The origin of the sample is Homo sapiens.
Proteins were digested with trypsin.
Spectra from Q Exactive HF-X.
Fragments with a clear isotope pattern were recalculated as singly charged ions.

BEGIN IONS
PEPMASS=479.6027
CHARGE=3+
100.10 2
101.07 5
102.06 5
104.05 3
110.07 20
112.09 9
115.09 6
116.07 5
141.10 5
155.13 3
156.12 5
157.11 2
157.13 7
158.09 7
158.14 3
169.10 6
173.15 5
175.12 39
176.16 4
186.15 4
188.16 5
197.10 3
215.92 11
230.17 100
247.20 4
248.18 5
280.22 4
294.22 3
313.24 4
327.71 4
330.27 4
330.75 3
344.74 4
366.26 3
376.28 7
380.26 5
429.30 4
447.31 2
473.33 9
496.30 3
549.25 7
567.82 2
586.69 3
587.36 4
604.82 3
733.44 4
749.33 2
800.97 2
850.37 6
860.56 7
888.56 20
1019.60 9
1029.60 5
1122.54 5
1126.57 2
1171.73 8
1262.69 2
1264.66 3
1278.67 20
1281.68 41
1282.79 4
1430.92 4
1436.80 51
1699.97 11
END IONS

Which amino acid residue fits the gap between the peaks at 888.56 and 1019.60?
Taking the difference yields 131.04, in agreement with methionine (M), residue mass 131.04.

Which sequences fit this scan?
- (tmt)-K(tmt)TAEMNER [firm]

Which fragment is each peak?
m/z 175.12: y1 +R
m/z 549.25: y4 +MNE
m/z 749.33: y6 +AE
m/z 850.37: y7 +T
m/z 294.22: b1++ +(tmt)-K(tmt)
m/z 344.74: b2++ +T
m/z 380.26: b3++ +A
m/z 888.56: b4 +E
m/z 1019.60: b5 +M
m/z 1262.69: b7 +NE
m/z 157.11: y1-H2O
m/z 158.09: y1-NH3
m/z 860.56: a4
m/z 1436.80: parent
m/z 102.06: Imm-E
m/z 104.05: Imm-M
m/z 112.09: Imm-R-NH3
m/z 230.17: cleaved tag

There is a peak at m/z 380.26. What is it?
The peak at m/z 380.26 belongs to b3++, i.e. the first 3 residues (KTA), charge 2+.

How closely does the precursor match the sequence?
Taking 479.6026 as the calculated m/z, the error equals +0.3 ppm.